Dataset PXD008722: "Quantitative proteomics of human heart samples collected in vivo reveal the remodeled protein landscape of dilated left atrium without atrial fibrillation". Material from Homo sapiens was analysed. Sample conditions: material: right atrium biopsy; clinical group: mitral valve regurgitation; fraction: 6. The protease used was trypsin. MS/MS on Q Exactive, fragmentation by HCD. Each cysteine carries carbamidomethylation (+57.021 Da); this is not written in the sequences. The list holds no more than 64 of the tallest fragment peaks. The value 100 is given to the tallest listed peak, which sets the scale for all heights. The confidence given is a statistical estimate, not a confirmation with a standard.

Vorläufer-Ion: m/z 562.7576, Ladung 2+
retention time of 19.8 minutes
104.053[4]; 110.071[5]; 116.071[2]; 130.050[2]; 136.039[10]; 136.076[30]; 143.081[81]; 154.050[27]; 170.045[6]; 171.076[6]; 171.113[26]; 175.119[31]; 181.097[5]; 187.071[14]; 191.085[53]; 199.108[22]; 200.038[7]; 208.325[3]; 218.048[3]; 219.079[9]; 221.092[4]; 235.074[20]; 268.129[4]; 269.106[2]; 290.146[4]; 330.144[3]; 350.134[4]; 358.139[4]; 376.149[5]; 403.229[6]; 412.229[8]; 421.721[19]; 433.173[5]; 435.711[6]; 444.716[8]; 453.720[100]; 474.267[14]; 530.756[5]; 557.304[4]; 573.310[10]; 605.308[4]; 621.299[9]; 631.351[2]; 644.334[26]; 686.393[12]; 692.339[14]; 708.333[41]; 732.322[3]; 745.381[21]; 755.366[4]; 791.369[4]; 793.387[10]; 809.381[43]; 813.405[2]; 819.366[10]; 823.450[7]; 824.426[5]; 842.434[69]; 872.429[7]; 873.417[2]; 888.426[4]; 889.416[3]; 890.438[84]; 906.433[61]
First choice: SMPTSM(+15.99)ALDR, 0.99
Modified residues: oxidation on M6 | Monoisotopic mass: 1123.5002 Da | Precursor error: +0.4 ppm | Share of listed intensity explained: 52% | Bond coverage: 8 of 9 | Species: Homo sapiens | Precursor neutral mass: 1123.501 Da
Fragment matches: [(453.720, "y(8)++"), (842.434, "y(8)-CH4SO"), (906.433, "y(8)"), (191.085, "a(2)"), (809.381, "y(7)"), (708.333, "y(6)"), (175.119, "y(1)"), (644.334, "y(6)-CH4SO"), (745.381, "y(7)-CH4SO"), (421.721, "y(8)-CH4SO++"), (474.267, "y(4)"), (219.079, "b(2)"), (621.299, "y(5)"), (444.716, "y(8)-H2O++"), (403.229, "y(3)"), (530.756, "precursor-CH4SO++"), (433.173, "internal-PTSM(+15.99)"), (791.369, "y(7)-H2O"), (557.304, "y(5)-CH4SO"), (290.146, "y(2)"), (888.426, "y(8)-H2O"), (104.053, "imm(M)")]